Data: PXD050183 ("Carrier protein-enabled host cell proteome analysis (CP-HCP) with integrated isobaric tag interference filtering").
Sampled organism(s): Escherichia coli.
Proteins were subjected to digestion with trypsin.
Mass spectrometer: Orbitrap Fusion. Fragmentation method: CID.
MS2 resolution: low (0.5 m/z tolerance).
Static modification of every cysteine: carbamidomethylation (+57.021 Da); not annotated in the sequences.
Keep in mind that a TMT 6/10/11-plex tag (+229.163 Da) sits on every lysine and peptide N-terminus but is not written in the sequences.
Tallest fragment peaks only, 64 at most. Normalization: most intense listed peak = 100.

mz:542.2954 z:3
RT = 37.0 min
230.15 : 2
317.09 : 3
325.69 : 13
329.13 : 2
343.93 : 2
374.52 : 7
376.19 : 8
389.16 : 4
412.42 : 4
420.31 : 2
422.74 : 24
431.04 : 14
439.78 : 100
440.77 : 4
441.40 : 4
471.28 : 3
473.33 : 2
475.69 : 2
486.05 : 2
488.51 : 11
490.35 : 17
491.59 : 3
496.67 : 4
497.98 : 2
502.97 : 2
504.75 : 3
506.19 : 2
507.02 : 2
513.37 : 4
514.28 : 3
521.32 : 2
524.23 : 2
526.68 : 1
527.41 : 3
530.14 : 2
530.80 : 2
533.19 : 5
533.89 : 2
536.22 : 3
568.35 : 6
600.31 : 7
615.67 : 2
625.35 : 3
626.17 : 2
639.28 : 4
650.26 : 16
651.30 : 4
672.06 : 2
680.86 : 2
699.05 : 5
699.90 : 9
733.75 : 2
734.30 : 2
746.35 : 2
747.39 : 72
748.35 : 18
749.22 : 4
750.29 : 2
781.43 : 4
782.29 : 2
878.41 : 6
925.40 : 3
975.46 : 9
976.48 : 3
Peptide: EALGFPMCNK (firm, 99%)
Molecular formula: C66[13C]8H119N15[15N]2O19S2
Backbone bonds with an ion: 6 of 9
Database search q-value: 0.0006
Precursor neutral mass: 1623.864 Da
Residues the ladder does not order: E1-G4
Assignments: y3^2+ 325.69 | y1 376.19 | b6^2+ 422.74 | y5^2+ 439.78 | b7^2+ 488.51 | y2 490.35 | y6^2+ 513.37 | b8^2+ 568.35 | b4 600.31 | y3 650.26 | y3 M+1 651.30 | b5 747.39 | b5 M+1 748.35 | y4 781.43 | y4 M+1 782.29 | y5 878.41 | b7 975.46 | b7 M+1 976.48